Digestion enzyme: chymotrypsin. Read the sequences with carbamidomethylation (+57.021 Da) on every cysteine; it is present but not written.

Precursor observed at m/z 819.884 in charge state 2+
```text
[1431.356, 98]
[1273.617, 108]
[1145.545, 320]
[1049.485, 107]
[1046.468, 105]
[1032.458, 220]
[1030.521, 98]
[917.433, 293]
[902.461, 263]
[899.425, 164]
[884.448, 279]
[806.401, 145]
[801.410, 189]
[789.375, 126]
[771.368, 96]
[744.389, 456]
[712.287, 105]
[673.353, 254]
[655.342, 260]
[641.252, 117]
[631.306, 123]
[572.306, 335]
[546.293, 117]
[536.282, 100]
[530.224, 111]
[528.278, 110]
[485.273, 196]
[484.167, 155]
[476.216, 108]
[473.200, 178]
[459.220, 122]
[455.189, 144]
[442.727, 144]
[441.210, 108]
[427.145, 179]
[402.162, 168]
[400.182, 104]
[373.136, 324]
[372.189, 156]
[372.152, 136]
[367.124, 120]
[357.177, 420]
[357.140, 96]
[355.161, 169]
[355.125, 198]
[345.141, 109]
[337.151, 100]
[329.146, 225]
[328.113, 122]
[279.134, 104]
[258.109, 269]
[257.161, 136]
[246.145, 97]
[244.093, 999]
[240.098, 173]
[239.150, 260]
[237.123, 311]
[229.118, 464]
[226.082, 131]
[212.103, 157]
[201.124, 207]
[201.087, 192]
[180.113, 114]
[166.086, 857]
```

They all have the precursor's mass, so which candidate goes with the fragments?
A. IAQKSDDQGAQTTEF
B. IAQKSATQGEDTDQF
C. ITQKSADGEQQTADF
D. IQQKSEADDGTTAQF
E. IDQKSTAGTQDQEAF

Option E. Totals of matched b and y ions: 1 for A, 1 for B, 3 for C, 1 for D and 13 for E.

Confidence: high
Peak annotations:
y1	166.086
internal EA	201.087
a2	201.124
b2	229.118
y2	237.123
internal QE-18	240.098
internal DQ	244.093
internal QK	257.161
internal QE	258.109
internal QEA	329.146
internal TQD	345.141
internal DQE-18	355.125
b3	357.177
internal QDQ	372.152
internal DQK	372.189
internal DQE	373.136
internal GTQD	402.162
b9-18(2+)	442.727
internal DQKS	459.220
internal TQDQ	473.200
y4-18	476.216
b4	485.273
b5	572.306
b6-18	655.342
b6	673.353
b7	744.389
b8	801.410
b9-18	884.448
b9	902.461
b10	1030.521
b11	1145.545
b12	1273.617